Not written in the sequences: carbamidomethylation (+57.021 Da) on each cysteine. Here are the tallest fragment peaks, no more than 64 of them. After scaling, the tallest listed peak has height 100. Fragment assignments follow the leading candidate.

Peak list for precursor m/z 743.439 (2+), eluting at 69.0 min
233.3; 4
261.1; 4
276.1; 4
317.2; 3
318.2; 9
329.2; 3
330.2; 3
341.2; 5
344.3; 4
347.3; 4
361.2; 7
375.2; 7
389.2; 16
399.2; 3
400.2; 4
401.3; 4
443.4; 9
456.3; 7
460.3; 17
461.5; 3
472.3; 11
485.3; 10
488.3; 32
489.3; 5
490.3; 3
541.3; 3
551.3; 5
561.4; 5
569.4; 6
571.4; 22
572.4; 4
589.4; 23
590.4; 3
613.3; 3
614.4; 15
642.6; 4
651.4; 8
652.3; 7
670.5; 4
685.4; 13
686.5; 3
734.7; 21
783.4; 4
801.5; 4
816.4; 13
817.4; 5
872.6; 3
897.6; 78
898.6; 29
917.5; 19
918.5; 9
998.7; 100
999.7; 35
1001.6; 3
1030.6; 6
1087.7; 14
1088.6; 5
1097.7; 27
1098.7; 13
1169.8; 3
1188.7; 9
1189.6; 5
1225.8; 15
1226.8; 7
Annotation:
317.2,y3 +AVK
614.4,y6 +IAL
897.6,y9 +PAD
998.7,y10 +T
1097.7,y11 +V
1225.8,y13 +GA
261.1,b2 +LF
318.2,b3 +G
389.2,b4 +A
488.3,b5 +V
589.4,b6 +T
686.5,b7 +P
872.6,b9 +AD
1169.8,b12 +IAL
783.4,y8-NH3
571.4,b6-H2O
233.3,a2
361.2,a4
460.3,a5
561.4,a6
734.7,prec-H2O^2+
489.3,b5 isotope
590.4,b6 isotope
898.6,y9 isotope
999.7,y10 isotope
1098.7,y11 isotope
1226.8,y13 isotope
Plausible peptides:
- LFGAVTPADIALAVK [95%]
Formula: C70H116N16O19; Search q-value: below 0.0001; Neutral mass: 1484.863 Da

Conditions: The analysed material came from Cutibacterium granulosum DSM 20700. Enzyme: trypsin. Note that the data were acquired on Orbitrap Fusion Lumos with CID fragmentation. Expect fragment mass errors of up to 0.5 m/z.